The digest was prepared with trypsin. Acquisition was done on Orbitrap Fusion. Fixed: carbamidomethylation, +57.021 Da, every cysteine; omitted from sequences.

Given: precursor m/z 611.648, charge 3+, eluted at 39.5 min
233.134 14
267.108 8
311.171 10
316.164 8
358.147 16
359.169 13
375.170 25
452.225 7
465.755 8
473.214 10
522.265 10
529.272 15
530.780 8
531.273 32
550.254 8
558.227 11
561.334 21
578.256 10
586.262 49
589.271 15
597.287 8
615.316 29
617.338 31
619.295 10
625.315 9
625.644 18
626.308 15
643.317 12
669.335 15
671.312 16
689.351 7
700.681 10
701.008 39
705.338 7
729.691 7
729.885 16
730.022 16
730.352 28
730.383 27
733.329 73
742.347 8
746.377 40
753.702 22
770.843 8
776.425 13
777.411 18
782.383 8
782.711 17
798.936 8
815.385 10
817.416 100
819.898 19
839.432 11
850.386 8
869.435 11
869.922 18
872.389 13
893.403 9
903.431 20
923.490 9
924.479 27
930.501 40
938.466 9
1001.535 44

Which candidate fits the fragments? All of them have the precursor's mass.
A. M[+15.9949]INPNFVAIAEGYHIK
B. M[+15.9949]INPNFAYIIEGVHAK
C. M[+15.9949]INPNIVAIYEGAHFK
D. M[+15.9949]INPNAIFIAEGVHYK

Select A (M[+15.9949]INPNFVAIAEGYHIK).

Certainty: 99%
Matched peaks:
| m/z | ion |
|---|---|
| 817.416 | y7 |
| 733.329 | b6 |
| 586.262 | b5 |
| 1001.535 | y9 |
| 930.501 | y8 |
| 746.377 | y6 |
| 617.338 | y5 |
| 730.383 | y13^2 isotope |
| 375.170 | b3 |
| 903.431 | b8 |
| 358.147 | GYH internal |
| 729.885 | y13^2 |
| 529.272 | PNFVA internal |
| 669.335 | b6-CH4SO |
| 233.134 | a2 |
| 359.169 | PNF internal |
| 839.432 | b8-CH4SO |
| 473.214 | NPNF internal |
| 522.265 | b5-CH4SO |
| 311.171 | b3-CH4SO |
| 465.755 | y8^2 |
| 705.338 | a6 |